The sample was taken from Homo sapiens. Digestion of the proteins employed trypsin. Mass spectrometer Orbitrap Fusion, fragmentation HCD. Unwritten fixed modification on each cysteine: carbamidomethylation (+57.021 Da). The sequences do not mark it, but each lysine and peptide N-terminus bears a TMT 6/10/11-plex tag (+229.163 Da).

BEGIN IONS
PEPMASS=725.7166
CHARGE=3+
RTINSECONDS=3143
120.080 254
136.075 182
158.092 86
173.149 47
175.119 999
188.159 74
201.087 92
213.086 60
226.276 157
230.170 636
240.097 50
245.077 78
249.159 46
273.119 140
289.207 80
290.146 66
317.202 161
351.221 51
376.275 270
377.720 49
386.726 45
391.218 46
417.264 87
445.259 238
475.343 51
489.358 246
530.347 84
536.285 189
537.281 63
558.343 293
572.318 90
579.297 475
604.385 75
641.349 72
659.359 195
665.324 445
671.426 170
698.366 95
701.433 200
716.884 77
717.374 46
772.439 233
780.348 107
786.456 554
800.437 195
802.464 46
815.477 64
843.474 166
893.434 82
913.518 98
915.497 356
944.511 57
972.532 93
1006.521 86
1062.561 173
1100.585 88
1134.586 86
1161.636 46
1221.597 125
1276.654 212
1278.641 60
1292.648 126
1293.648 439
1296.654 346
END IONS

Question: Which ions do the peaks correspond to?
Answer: 376.275 [y1], 489.358 [y2], 604.385 [y3], 701.433 [y4], 351.221 [y4²⁺], 815.477 [y5], 944.511 [y6], 572.318 [b3], 659.359 [b4], 772.439 [b5], 843.474 [b6], 972.532 [b7], 1100.585 [b8], 641.349 [b4-H2O], 230.170 [cleaved tag]

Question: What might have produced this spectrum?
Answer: NVESIAEQMENPDLK (confidence 99%)

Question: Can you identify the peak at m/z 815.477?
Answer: The annotation at m/z 815.477 is y5, which stands for the last 5 residues (NPDLK), charge 1+.

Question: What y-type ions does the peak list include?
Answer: y1, y2, y3, y4, y5 and y6.

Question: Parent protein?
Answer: NAD-dependent protein deacetylase sirtuin-1 (SIRT1, Q96EB6), residues 587 to 601.